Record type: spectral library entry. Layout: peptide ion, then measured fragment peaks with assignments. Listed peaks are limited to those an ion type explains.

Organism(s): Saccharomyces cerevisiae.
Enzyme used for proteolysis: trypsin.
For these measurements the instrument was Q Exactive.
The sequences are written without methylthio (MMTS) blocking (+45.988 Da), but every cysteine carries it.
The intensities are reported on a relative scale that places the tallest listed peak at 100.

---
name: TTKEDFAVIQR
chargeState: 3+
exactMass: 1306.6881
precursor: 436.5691
mzs: [101.07, 102.06, 120.08, 158.09, 175.12, 286.15, 303.18, 392.14, 416.26, 515.33, 575.27, 586.37, 722.34, 793.37]
intensities: [18, 22, 62, 10, 66, 19, 41, 8, 100, 65, 13, 23, 17, 10]
ann: ["Imm-Q", "Imm-E", "Imm-F", "y1-NH3", "y1", "y2-NH3", "y2", "internal EDF", "y3", "y4", "b5", "y5", "b6", "b7"]
P(correct): 0.99